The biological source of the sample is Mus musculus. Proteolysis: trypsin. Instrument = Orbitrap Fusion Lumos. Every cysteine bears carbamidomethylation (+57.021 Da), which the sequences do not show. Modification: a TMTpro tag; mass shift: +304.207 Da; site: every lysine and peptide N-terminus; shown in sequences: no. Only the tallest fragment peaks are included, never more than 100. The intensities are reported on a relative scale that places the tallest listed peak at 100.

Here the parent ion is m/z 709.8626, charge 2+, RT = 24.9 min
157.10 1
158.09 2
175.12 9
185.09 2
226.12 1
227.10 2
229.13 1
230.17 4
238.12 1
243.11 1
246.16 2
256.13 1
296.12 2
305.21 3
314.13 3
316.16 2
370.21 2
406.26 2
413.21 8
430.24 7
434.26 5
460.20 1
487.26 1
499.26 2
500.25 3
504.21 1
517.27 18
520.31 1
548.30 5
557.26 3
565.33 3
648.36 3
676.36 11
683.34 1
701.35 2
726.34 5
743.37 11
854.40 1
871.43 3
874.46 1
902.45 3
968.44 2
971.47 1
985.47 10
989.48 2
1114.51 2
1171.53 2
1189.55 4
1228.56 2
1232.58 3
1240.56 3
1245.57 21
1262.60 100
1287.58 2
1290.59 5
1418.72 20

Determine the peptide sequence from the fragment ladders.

The 2+ precursor ion, m/z 709.8626, has neutral mass 1417.711 Da.

From a start of water plus a proton (19.018), the y ions read from the C-terminal end:
y1 175.12: +156.10 = R
y2 246.16: +71.04 = A
y4 430.24: +184.08 = a gap (could be P + S, in either order)
y5 517.27: +87.03 = S
y7 743.37: +226.10 = a gap (could be E + P, in either order)
y8 871.43: +128.06 = Q
y9 985.47: +114.04 = N
Gap from the last y ion to MH+: 433.25 = E with the terminal +304.21

Reading the b ions from the N-terminus, with a proton (1.007) as the start:
b1 434.26: +433.25 = E with the terminal +304.21
b2 548.30: +114.04 = N
b3 676.36: +128.06 = Q
b5 902.45: +226.09 = a gap (could be E + P, in either order)
b6 989.48: +87.03 = S

These singly charged ions give only part of the sequence: ENQ[226.09 Da]S[184.08 Da]AR.

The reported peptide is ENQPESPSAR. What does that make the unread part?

226.09 Da is PE, whose residues add up to 226.095.
184.08 Da is PS, whose residues add up to 184.085.
Whole peptide: calculated 1417.712 Da, measured 1417.711.

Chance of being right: 99%
Identified fragments: 1418.72 -> parent+, 517.27 -> y5+, 743.37 -> y7+, 676.36 -> b3+, 985.47 -> y9+, 175.12 -> y1+, 413.21 -> y4-NH3+, 430.24 -> y4+, 434.26 -> b1+, 548.30 -> b2+, 726.34 -> y7-NH3+, 648.36 -> a3+, 902.45 -> b5+, 314.13 -> internal-PES, 305.21 -> tag ion, 871.43 -> y8+, 500.25 -> y5-NH3+, 158.09 -> y1-NH3+, 968.44 -> y9-NH3+, 989.48 -> b6+, 246.16 -> y2+, 296.12 -> internal-PES-H2O, 701.35 -> parent-NH3++, 499.26 -> y5-H2O+, 406.26 -> a1+, 316.16 -> y3-NH3+, 854.40 -> y8-NH3+, 229.13 -> y2-NH3+, 874.46 -> a5+, 238.12 -> internal-PSA-H2O, 971.47 -> b6-H2O+, 520.31 -> a2+, 256.13 -> internal-PSA